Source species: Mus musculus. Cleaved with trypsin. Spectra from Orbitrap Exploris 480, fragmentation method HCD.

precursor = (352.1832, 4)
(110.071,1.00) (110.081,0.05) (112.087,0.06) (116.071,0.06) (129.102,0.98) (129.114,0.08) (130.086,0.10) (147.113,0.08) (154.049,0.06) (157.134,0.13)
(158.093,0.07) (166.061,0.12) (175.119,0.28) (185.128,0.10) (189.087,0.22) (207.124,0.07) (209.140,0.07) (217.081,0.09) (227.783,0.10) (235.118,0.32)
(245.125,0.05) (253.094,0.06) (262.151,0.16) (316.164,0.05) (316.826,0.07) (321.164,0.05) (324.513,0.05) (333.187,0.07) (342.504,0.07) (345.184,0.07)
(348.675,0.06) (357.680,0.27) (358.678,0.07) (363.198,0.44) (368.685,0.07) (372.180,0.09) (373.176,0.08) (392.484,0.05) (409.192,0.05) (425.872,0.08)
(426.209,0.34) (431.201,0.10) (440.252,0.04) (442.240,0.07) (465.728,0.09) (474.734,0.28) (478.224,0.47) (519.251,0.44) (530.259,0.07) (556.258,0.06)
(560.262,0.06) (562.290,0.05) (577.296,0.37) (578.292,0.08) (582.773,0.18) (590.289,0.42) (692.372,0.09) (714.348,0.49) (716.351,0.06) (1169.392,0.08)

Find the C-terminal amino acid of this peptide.
R (arginine).

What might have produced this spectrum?
1) LKSEPHHVDTSR, probability 0.99

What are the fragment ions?
immonium H = 110.071 | immonium R-NH3 = 112.087 | immonium R = 129.114 | y1-NH3 = 158.093 | y1 = 175.119 | internal TS = 189.087 | internal PH-CO = 207.124 | internal SE = 217.081 | internal PH = 235.118 | y2-NH3 = 245.125 | y2 = 262.151 | y8+++ = 316.826 | y3-H2O = 345.184 | y6-H2O++ = 348.675 | y6++ = 357.680 | y3 = 363.198 | internal PHH = 372.180 | y7++ = 426.209 | b4-H2O = 440.252 | y8-H2O++ = 465.728 | y8++ = 474.734 | y4 = 478.224 | y5-NH3 = 560.262 | y5 = 577.296 | y10++ = 582.773 | b6 = 692.372 | y6 = 714.348

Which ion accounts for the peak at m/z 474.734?
For m/z 474.734, the assignment is y8++: the last 8 residues (PHHVDTSR), charge 2+.

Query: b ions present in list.
b6.